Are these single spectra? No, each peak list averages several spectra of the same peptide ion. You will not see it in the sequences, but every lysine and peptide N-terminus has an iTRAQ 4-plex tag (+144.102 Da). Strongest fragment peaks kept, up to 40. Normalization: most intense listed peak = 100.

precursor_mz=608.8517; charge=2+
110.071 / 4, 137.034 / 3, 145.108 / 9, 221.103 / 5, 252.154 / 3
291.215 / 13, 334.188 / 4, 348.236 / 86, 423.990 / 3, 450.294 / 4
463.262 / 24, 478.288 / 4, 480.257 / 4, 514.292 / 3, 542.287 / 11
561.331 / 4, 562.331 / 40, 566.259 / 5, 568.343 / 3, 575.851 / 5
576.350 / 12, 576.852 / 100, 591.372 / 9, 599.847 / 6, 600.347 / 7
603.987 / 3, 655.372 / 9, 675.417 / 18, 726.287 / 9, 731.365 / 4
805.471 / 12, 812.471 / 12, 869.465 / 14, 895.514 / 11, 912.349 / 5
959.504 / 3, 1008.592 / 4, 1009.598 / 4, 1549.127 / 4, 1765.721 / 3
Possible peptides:
1) IM(ox)HLVDGK (very strong)
Mods: oxidation on M2
Elemental formula: C48[13C]6H93N13[15N]2O14S
Matched intensity: 82%
Annotated peaks: 291.215 [y1], 348.236 [y2], 463.262 [y3], 562.331 [y4], 675.417 [y5], 812.471 [y6], 959.504 [y7], 480.257 [y7++], 542.287 [b3], 655.372 [b4], 869.465 [b6], 895.514 [y7-CH4SO], 478.288 [b3-CH4SO], 591.372 [b4-CH4SO], 805.471 [b6-CH4SO], 514.292 [a3], 576.852 [precursor-CH4SO++], 599.847 [precursor-H2O++], 110.071 [immonium H], 145.108 [whole tag], 600.347 [precursor-H2O++ 13C]

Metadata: The analysed material came from Plasmodium falciparum. The data were collected using HCD fragmentation.